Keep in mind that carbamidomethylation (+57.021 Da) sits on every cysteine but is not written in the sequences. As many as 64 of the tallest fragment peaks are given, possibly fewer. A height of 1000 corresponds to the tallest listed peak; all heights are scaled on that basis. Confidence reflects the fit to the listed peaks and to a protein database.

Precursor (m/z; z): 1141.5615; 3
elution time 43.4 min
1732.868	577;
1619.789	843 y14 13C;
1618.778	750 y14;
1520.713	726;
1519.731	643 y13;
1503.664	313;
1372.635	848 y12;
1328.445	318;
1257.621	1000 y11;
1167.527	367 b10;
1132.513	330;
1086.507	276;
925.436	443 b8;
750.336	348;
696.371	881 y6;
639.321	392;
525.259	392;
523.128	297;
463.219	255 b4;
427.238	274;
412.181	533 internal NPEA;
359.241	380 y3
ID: VSEFDYAIQNPEANIIVFDGNNYISSYALR [fairly confident]
Chemical formula: C155H228N38O50
Intensity explained: 62%
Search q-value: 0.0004
Order not fixed by the main ion series: V1-F4, D5-I8, Q9-N10, P11-I16, G20-I24, S25-Y27, A28-R30

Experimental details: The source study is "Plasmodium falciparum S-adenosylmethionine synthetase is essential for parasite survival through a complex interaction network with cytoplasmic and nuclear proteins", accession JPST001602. Experimental condition: organism: Plasmodium falciparum; strain: NF54; extract: streptavidin pull-down of biotinylated proteins; method: nanoLC-MS/MS Orbitrap Exploris 480 DDA positive mode. The peptides come from proteins digested with trypsin. The data were collected using HCD fragmentation.